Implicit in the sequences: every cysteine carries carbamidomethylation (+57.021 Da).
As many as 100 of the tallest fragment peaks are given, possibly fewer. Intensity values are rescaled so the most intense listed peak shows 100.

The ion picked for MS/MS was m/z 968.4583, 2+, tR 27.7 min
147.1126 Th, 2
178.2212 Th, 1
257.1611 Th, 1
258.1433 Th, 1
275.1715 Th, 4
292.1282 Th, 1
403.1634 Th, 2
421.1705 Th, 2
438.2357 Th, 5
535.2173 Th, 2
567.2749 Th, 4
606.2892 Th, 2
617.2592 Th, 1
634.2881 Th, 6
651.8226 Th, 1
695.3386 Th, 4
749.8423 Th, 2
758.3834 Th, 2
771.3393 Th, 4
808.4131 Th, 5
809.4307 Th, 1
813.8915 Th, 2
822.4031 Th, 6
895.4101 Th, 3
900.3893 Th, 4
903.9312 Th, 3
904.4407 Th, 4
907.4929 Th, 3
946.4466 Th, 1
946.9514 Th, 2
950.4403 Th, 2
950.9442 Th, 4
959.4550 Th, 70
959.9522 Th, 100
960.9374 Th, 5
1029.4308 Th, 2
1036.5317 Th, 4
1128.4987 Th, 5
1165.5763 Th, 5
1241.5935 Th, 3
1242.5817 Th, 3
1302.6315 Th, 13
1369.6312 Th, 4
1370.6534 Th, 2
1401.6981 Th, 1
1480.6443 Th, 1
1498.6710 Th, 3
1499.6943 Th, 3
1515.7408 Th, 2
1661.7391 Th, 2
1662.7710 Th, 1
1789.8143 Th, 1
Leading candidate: EYQNVHEEVLQEYQK (99%)
PTMs: none; Chemical formula: C85H126N22O30; Calculated monoisotopic mass: 1934.9010 Da; Precursor error: +0.5 ppm; Cleavages seen: 14 of 14; Order taken from the database: none
Peak annotations: y1 (147.1126) | y2-18 (257.1611) | y2-17 (258.1433) | y2 (275.1715) | YQ internal (292.1282) | b3-18 (403.1634) | b3 (421.1705) | y3 (438.2357) | b4 (535.2173) | y4 (567.2749) | a5 (606.2892) | b5-17 (617.2592) | b5 (634.2881) | y10^2+ (651.8226) | y5 (695.3386) | b12^2+ (749.8423) | y12^2+ (758.3834) | b6 (771.3393) | y6 (808.4131) | y13-17^2+ (813.8915) | y13^2+ (822.4031) | b14^2+ (895.4101) | b7 (900.3893) | y14^2+ (903.9312) | y14^2+ 13C (904.4407) | y7 (907.4929) | prec-18^2+ (959.4550) | prec-17^2+ (959.9522) | b8 (1029.4308) | y8 (1036.5317) | b9 (1128.4987) | y9 (1165.5763) | b10 (1241.5935) | y10 (1302.6315) | b11 (1369.6312) | y11 (1401.6981) | b12-18 (1480.6443) | b12 (1498.6710) | y12 (1515.7408) | b13 (1661.7391) | b14 (1789.8143)

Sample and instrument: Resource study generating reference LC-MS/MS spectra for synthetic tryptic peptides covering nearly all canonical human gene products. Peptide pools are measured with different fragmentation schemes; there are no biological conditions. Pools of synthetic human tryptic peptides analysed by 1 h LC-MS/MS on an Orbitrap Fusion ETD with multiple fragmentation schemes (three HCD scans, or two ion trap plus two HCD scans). The sample: run type: standard. Fragmentation = HCD. Sample: chemically synthesised peptides.